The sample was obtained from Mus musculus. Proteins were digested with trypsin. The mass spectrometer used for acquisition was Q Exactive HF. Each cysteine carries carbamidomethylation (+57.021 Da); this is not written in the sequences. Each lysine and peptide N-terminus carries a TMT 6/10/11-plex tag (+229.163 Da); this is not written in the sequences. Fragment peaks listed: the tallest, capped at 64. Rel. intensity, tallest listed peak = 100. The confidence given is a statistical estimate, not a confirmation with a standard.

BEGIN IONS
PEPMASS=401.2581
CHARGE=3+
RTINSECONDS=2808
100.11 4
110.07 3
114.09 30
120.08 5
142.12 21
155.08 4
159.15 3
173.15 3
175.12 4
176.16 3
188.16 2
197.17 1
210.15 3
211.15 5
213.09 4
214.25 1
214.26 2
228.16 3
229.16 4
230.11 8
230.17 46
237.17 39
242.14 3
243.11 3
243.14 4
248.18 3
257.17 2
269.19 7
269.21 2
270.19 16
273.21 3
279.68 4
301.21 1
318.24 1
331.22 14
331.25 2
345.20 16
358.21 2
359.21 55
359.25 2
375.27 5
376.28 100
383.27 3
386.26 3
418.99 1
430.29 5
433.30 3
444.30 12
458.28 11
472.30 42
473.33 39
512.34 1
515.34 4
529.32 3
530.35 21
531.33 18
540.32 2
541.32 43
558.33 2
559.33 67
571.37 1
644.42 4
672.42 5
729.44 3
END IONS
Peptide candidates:
#1 ELSLGPK | 0.99
Modifications: only the fixed ones; Molecular formula: C49[13C]8H98N10[15N]2O15; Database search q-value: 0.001; Protein's organism: Mus musculus; Observed mass: 1200.752 Da
Assignments:
- 155.08: int(GP)
- 230.17: whole tag
- 237.17: y_2(2+)
- 257.17: y_3-NH3(2+)
- 331.22: a_1
- 359.21: b_1
- 359.25: y_1-NH3
- 376.28: y_1
- 444.30: a_2
- 472.30: b_2
- 473.33: y_2
- 512.34: y_3-H2O
- 530.35: y_3
- 531.33: a_3
- 541.32: b_3-H2O
- 559.33: b_3
- 644.42: a_4
- 672.42: b_4
- 729.44: b_5